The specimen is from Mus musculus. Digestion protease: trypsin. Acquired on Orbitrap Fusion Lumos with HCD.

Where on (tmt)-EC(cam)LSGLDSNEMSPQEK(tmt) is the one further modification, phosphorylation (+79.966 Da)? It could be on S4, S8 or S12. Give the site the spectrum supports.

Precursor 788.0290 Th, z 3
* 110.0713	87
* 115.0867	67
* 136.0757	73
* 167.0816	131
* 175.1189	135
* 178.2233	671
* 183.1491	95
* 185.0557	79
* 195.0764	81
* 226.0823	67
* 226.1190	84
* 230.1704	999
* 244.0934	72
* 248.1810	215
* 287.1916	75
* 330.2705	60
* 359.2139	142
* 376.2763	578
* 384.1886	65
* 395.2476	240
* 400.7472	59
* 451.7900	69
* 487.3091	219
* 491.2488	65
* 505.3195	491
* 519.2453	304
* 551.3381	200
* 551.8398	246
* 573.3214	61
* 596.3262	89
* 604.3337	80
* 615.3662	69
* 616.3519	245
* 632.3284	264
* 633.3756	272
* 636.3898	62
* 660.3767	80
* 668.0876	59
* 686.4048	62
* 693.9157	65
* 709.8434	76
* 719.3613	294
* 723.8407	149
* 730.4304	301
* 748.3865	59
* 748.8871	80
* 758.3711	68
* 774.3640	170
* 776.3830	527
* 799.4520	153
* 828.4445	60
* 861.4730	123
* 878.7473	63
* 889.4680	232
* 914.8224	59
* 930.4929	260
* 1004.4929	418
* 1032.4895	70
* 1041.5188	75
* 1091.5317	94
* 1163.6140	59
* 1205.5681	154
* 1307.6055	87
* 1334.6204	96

The modification must be on S12, not on S8, to fit b8 at 1091.5317, b9 at 1205.5681 and b10 at 1334.6204. The observation of b4 at 719.3613, b5 at 776.3830 and b7 at 1004.4929 is consistent with S12 and inconsistent with S4. The modification lies on S12, hence (tmt)-EC(cam)LSGLDSNEMS(ph)PQEK(tmt).

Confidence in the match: 0.99
What each peak is: 376.2763 = y1 +K(tmt); 505.3195 = y2 +E; 633.3756 = y3 +Q; 730.4304 = y4 +P; 359.2139 = b1 +(tmt)-E; 519.2453 = b2 +C(cam); 632.3284 = b3 +L; 719.3613 = b4 +S; 776.3830 = b5 +G; 889.4680 = b6 +L; 1004.4929 = b7 +D; 1091.5317 = b8 +S; 1205.5681 = b9 +N; 1334.6204 = b10 +E; 487.3091 = y2-18; 615.3662 = y3-18; 616.3519 = y3-17; 799.4520 = y5-98; 930.4929 = y6-98; 758.3711 = b5-18; 491.2488 = a2; 604.3337 = a3; 748.3865 = a5; 861.4730 = a6; 226.0823 = int. NE-18; 226.1190 = int. PQ; 244.0934 = int. NE; 230.1704 = whole tag